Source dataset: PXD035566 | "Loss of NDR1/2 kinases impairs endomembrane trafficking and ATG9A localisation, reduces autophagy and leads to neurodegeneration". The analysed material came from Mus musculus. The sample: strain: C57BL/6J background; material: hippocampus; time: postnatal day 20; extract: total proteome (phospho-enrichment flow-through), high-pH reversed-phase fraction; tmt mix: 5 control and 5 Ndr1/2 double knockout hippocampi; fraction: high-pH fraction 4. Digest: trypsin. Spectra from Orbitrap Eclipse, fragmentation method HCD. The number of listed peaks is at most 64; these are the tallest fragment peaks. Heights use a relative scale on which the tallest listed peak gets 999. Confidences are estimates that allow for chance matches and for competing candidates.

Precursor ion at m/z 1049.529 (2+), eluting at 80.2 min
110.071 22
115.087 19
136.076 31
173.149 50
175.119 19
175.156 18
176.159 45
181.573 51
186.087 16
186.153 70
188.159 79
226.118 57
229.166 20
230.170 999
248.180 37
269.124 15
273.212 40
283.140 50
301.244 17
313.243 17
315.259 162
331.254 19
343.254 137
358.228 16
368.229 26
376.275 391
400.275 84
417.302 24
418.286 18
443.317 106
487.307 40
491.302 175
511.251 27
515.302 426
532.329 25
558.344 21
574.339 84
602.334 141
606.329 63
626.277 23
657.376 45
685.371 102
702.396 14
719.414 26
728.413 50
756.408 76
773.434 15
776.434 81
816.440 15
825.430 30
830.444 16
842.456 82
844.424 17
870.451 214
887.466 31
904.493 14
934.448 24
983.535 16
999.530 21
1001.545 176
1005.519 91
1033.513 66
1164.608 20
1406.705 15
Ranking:
1) [TMT6plex]-LGDSM[Oxidation]ANYPQGLDDK[TMT6plex] (confidence 99%)
Modifications: a TMT 6/10/11-plex tag on the N-terminus, oxidation on M5 and a TMT 6/10/11-plex tag on K15; Elemental formula: C84[13C]8H146N20[15N]2O31S; Theoretical neutral mass: 2097.0454 Da; Intensity explained: 76%; Bond coverage: 12 of 14; From protein: Neuritin (Nrn1, Q8CFV4)
Fragment annotation:
136.076,imm(Y)
186.087,int AN
226.118,int PQ
230.170,whole tag
283.140,int PQG
315.259,a1
343.254,b1
376.275,y1
400.275,b2
487.307,a3
491.302,y2
511.251,int PQGLD
515.302,b3
574.339,a4
602.334,b4
606.329,y3
626.277,int PQGLDD
685.371,b5-CH4SO
719.414,y4
756.408,b6-CH4SO
776.434,y5
870.451,b7-CH4SO
887.466,y6-NH3
904.493,y6
934.448,b7
983.535,y7-H2O
1001.545,y7
1033.513,b8-CH4SO
1164.608,y8